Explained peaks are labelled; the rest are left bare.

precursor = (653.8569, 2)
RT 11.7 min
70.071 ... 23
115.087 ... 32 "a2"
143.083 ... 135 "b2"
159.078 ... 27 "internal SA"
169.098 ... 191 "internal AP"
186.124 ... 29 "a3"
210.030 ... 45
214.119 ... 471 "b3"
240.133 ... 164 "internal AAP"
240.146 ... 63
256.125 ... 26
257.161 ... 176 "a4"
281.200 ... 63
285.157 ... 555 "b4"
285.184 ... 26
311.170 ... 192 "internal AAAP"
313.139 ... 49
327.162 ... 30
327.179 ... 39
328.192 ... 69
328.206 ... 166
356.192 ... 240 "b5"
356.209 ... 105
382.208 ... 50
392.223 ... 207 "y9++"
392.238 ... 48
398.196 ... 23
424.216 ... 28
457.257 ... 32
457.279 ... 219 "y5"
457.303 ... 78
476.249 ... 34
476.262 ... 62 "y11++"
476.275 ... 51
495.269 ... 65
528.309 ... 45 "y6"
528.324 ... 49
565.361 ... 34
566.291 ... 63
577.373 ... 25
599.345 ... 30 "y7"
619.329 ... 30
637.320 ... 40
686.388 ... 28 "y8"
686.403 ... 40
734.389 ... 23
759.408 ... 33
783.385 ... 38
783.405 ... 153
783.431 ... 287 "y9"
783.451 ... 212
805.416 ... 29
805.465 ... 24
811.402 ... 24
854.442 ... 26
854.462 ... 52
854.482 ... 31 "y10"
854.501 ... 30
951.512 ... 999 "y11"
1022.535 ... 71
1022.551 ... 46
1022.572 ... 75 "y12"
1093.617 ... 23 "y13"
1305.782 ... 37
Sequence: AAAAAPAPSAAPAAAK, high
Modifications: none; Elemental formula: C57H95N17O18; Monoisotopic mass: 1305.7041 Da; Cleavages seen: 10 of 15; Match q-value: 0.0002; Observed mass: 1305.699 Da; Stretches of unproven order: P12-K16

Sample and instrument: In terms of species, the sample is from Streptomyces globisporus. Conditions of this sample: material: mycelium; setting: rhizosphere isolate of wild medicinal plants; medium: ISP-4 broth; time: 3 days growth; extract: intracellular proteins, tryptic digest. Proteins were proteolysed with trypsin. MS used: TripleTOF 5600.